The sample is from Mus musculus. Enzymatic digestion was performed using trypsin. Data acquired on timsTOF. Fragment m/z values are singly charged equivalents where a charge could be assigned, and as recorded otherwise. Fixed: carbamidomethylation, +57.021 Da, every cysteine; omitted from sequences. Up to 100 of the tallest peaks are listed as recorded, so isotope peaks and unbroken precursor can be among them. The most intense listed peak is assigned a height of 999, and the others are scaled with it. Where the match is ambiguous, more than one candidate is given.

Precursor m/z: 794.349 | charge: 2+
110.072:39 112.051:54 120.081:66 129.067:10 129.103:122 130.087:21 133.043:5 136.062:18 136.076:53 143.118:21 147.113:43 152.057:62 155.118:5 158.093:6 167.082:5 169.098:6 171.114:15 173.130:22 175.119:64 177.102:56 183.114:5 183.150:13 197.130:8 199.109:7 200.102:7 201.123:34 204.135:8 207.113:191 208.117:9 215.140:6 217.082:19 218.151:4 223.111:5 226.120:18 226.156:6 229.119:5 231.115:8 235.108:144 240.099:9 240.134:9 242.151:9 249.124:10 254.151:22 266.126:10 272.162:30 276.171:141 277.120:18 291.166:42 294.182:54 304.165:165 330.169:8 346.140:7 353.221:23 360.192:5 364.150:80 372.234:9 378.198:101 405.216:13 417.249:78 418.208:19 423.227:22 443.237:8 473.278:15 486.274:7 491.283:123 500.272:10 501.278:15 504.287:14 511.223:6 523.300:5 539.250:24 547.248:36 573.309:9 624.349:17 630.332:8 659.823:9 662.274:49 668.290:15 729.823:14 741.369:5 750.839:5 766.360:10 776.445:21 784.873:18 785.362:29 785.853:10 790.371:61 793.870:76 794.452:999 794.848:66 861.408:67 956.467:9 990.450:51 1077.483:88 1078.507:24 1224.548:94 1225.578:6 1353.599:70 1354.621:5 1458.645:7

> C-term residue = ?
Arginine, i.e. R.

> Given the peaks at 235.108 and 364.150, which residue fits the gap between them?
Observed 129.042, residue mass 129.043, matched to glutamate (E).

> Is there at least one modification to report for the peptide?
None to report.

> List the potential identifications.
1) SFEFSEAKDENER (0.99)

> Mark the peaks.
175.119 → y1+
304.165 → y2+
418.208 → y3+
547.248 → y4+
662.274 → y5+
790.371 → y6+
861.408 → y7+
990.450 → y8+
1077.483 → y9+
539.250 → y9++
1224.548 → y10+
1353.599 → y11+
750.839 → y12++
235.108 → b2+
364.150 → b3+
511.223 → b4+
158.093 → y1-NH3+
668.290 → y11-H2O++
346.140 → b3-H2O+
207.113 → a2+
217.082 → SE internal
249.124 → FE-CO internal
277.120 → FE internal
120.081 → immonium F
208.117 → a2+ isotope

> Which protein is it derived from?
Microtubule-associated protein 1B (Map1b, P14873), residues 1357 to 1369.

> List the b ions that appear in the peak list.
b2, b3 and b4.

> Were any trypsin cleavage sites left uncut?
missed=1; after K8.

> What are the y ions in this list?
y1, y2, y3, y4, y5, y6, y7, y8, y9, y10, y11 and y12.